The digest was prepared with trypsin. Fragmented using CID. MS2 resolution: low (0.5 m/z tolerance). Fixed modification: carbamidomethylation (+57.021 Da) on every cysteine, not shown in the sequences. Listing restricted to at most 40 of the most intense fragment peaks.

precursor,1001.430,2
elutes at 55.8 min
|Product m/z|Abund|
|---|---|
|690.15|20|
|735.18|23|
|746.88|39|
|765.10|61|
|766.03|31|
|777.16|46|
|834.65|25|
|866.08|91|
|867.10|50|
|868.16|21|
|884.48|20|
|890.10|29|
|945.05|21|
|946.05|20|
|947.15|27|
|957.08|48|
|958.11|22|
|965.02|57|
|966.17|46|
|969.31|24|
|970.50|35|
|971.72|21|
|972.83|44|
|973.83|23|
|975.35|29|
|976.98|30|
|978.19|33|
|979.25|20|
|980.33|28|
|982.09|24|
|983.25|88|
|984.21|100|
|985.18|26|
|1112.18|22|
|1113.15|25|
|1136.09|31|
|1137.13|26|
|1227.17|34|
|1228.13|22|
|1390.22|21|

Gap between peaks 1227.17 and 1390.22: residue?
A difference of 163.05 is observed; it matches tyrosine (Y), residue mass 163.06.

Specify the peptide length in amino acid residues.
It contains 16 residues.

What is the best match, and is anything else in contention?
{"YAVYDYDFVTSENCQK": "99%"}

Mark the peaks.
765.10 → y6
766.03 → y6+i
834.65 → y13²⁺
866.08 → y7
867.10 → y7+i
890.10 → b7
947.15 → y8-H2O
965.02 → y8
1112.18 → y9
1136.09 → b9
1137.13 → b9+i
1227.17 → y10
1228.13 → y10+i
1390.22 → y11

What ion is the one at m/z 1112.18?
The peak at m/z 1112.18 belongs to y9, i.e. the last 9 residues (FVTSENCQK), charge 1+.